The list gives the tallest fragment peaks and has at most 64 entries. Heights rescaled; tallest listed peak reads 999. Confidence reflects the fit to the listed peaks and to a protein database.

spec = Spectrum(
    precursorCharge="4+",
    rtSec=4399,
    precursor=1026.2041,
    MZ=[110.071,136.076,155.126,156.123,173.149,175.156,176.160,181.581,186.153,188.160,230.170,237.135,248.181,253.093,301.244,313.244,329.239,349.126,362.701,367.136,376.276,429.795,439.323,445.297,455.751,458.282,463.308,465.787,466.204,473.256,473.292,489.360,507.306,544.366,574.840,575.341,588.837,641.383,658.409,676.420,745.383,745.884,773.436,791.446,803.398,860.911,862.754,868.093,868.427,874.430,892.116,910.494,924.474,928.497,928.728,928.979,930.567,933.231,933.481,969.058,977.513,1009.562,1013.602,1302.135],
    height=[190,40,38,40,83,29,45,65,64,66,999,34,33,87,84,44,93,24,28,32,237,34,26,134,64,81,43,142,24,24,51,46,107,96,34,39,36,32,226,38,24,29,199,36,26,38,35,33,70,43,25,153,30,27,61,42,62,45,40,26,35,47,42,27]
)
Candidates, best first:
#1 [TMT6plex]-VEK[TMT6plex]DT[Phospho]YS[Phospho]EDDDNNK[TMT6plex]S[Phospho]NNVVHDNVS[Phospho]K[TMT6plex]: 0.90
#2 [TMT6plex]-VEK[TMT6plex]DT[Phospho]Y[Phospho]S[Phospho]EDDDNNK[TMT6plex]SNNVVHDNVS[Phospho]K[TMT6plex]: 0.05
These differ only in where the modification sits.
PTMs: a TMT 6/10/11-plex tag on the N-terminus, a TMT 6/10/11-plex tag on K3, phosphorylation on T5, phosphorylation on S7, a TMT 6/10/11-plex tag on K14, phosphorylation on S15, phosphorylation on S24 and a TMT 6/10/11-plex tag on K25; Theoretical neutral mass: 4100.7867 Da; Mass error: +0.1 ppm; Intensity explained: 68%; Protein match: Histone deacetylase complex subunit SAP18, putative (PF3D7_0711400, Q8IBX6); Residues: 56-80; Measured neutral mass: 4100.787 Da
Annotated peaks, taking the likeliest candidate: imm. H 110.071, imm. Y 136.076, cleaved tag 230.170, int VH 237.135, int HD 253.093, a1 301.244, b1 329.239, int HDN 367.136, y1 376.276, y2-98 445.297, y6-98^2+ 455.751, b2 458.282, b4^2+ 465.787, int VHDN 466.204, int K[TMT6plex]D 473.292, b5-98^2+ 507.306, y3-98 544.366, b6-98^2+ 588.837, y4-98 658.409, y5-98 773.436, y6-98 910.494, b4 930.567, y7-98 1009.562, b5-98 1013.602

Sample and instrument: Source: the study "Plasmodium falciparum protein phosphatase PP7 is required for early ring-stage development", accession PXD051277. Sample species: Plasmodium falciparum 3D7. Proteolytic enzyme: trypsin. The instrument was Orbitrap Eclipse, and the fragmentation method was HCD.